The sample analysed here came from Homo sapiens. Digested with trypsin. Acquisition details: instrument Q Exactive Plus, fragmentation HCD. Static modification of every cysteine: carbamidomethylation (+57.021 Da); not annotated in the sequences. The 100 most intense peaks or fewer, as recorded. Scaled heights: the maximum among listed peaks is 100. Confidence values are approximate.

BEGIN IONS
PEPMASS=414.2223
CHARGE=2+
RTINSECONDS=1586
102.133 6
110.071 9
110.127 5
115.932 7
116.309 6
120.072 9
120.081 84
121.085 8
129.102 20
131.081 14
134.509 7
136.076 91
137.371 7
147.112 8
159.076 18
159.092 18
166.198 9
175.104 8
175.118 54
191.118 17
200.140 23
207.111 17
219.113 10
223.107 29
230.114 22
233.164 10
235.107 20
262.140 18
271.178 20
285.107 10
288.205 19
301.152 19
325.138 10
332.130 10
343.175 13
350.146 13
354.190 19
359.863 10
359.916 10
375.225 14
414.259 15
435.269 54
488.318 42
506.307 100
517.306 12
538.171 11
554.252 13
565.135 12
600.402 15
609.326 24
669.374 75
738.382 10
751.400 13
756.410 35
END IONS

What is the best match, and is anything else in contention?
ASYAFLR
Conf.: very strong
Could also be: none found

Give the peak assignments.
175.12 y1, 288.21 y2, 435.27 y3, 506.31 y4, 669.37 y5, 756.41 y6, 159.08 b2, 271.18 y2-NH3, 738.38 y6-H2O, 131.08 a2, 191.12 int(AF-CO), 207.11 int(YA-CO), 219.11 int(AF), 235.11 int(YA), 120.08 F immonium, 136.08 Y immonium, 121.09 F immonium isotope

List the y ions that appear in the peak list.
y1, y2, y3, y4, y5 and y6.

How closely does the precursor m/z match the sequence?
Theoretical m/z = 414.2241, thus error = -4.5 ppm.

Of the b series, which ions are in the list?
b2.

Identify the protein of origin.
Leucine-rich repeat-containing protein 14 (LRRC14, Q15048), residues 176 to 182.